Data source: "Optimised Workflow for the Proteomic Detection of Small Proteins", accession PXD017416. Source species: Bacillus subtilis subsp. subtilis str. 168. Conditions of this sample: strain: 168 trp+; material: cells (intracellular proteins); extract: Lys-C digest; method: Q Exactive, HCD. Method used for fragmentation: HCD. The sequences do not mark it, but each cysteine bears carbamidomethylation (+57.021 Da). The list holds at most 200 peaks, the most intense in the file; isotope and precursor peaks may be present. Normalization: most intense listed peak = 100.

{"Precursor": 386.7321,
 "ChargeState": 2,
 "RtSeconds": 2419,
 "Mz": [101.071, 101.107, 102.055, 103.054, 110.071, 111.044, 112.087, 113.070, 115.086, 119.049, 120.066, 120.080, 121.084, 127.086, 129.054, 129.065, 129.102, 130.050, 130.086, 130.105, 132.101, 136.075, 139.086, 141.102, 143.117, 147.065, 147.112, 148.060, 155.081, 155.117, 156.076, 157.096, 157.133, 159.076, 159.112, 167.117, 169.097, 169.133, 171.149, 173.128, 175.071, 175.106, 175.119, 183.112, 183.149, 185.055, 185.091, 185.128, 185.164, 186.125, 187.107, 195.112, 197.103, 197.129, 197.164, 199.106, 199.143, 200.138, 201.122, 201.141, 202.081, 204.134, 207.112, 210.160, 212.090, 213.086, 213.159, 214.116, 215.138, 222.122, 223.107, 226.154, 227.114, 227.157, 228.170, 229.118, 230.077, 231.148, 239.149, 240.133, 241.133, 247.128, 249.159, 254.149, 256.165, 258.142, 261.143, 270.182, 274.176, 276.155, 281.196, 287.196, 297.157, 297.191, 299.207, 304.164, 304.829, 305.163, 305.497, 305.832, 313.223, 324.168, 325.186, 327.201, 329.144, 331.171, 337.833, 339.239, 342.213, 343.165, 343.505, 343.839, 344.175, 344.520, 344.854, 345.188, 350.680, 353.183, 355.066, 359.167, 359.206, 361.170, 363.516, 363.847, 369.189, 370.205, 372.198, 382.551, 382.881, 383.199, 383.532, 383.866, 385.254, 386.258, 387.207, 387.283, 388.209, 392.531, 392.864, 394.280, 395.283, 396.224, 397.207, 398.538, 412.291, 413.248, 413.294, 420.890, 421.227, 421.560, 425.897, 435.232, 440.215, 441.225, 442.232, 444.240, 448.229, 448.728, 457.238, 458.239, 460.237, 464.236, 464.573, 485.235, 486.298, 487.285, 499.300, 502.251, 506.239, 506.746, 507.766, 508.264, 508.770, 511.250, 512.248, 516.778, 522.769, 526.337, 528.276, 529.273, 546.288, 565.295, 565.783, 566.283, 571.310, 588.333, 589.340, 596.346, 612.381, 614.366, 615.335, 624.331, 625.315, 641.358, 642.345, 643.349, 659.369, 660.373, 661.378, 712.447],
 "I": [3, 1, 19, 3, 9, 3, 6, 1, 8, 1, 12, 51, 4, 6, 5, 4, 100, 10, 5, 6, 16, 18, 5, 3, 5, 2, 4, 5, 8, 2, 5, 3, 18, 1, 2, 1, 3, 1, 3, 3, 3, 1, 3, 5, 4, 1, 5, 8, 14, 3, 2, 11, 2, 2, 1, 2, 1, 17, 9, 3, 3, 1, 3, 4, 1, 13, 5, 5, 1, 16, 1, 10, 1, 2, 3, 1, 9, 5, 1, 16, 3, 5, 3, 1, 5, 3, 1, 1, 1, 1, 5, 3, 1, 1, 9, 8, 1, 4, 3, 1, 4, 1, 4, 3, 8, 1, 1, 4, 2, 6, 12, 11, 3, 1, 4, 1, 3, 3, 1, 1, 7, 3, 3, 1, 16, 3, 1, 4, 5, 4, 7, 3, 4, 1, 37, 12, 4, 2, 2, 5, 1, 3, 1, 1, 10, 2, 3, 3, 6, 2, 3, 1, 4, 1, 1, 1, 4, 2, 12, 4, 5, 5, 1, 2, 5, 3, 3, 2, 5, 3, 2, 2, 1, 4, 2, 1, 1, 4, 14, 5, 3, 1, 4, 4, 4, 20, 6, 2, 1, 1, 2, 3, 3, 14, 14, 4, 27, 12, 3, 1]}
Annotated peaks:
y1 132.101
y2 247.128
y3 361.170
y4 460.237
y5 588.333
y6 659.369
b2 185.128
b3 313.223
b4 412.291
b5 526.337
b6 641.358
y2-H2O 229.118
y5-NH3 571.310
y6-NH3 642.345
b2-H2O 167.117
b4-H2O 394.280
b6-NH3 624.331
a2 157.133
K immonium 101.107
b4-H2O 13C 395.283
b4 13C 413.294
y5 13C 589.340
y6-NH3 13C 643.349
y6 13C 660.373
y6 13C2 661.378
Match: LAKVNDL, confident, 99%
PTMs: none
Explained intensity: 18%
Bond coverage: 6 of 6
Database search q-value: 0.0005
Precursor neutral mass: 771.450 Da
Residues whose order the peaks leave open: none